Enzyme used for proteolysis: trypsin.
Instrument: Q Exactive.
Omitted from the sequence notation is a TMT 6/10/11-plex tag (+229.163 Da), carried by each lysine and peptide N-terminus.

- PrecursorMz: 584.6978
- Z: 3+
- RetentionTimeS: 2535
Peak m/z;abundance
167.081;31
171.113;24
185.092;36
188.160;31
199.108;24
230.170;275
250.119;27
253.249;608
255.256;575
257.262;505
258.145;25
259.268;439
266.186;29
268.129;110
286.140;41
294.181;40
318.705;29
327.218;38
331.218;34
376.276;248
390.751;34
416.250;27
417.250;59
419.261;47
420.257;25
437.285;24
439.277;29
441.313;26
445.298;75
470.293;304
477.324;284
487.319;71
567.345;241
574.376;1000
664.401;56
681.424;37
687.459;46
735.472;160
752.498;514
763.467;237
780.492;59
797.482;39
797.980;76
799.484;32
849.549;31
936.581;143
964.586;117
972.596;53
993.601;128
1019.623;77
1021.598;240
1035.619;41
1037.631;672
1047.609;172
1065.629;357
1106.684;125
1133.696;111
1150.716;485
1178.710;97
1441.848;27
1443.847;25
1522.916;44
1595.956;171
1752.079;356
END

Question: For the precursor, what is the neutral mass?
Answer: 1751.072 Da = 3 × (m/z − 1.00728).

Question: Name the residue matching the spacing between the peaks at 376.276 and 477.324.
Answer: The residue mass of threonine (T) is 101.048, which matches the gap of 101.048.

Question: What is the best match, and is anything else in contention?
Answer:
  TRPPVPSTIPTK (99%)

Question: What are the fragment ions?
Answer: whole tag (230.170); internal PST-H2O (268.129); internal PST (286.140); internal PPV (294.181); b1 (331.218); y1 (376.276); b5^2 (390.751); b6^2 (439.277); b2-NH3 (470.293); y2 (477.324); b2 (487.319); b3-NH3 (567.345); y3 (574.376); b4-NH3 (664.401); b4 (681.424); y4 (687.459); a5 (752.498); b5-NH3 (763.467); b5 (780.492); a7 (936.581); b7 (964.586); y7 (972.596); a8 (1037.631); b8-H2O (1047.609); b8 (1065.629); a9 (1150.716); b9 (1178.710); parent (1752.079)

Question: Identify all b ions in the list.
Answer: b1, b2, b4, b5, b6, b7, b8 and b9.

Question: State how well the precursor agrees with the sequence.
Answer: Taking 584.6976 as the calculated m/z, the error equals +0.3 ppm.

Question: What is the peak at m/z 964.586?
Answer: It is b7 at m/z 964.586: the first 7 residues (TRPPVPS), charge 1+.

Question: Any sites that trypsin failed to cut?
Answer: No missed sites.